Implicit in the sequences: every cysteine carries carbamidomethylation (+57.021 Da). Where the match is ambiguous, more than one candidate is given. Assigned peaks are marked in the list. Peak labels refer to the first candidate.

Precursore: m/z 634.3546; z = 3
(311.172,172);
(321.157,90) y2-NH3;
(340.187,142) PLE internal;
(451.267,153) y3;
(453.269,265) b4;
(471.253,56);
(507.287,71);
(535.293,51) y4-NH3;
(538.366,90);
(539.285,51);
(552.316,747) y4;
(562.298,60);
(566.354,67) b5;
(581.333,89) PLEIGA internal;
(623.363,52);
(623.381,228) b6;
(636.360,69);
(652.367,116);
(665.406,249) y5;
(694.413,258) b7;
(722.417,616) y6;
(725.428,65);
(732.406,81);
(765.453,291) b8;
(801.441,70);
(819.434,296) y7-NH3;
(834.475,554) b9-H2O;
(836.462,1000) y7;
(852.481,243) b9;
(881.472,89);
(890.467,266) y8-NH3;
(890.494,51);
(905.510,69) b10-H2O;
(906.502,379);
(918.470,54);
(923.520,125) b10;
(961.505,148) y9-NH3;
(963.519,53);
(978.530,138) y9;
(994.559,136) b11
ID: IPLEIGAASAAANGLTLYR
Est. probability: 0.98
PTMs: none; Precursor mass error: +0.1 ppm; Neutral mass: 1900.042 Da; Stretches of unproven order: I1-E4, L17-R19

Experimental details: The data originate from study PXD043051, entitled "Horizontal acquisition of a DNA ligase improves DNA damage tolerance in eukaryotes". Source organism: Adineta vaga. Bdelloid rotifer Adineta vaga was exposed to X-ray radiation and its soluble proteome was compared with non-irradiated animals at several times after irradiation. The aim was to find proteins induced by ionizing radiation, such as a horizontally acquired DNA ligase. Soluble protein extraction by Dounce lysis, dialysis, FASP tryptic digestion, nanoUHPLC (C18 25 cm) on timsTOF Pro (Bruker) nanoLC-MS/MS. Experimental condition: material: whole animal soluble protein extract. Digestion was done with trypsin. Measured on timsTOF Pro.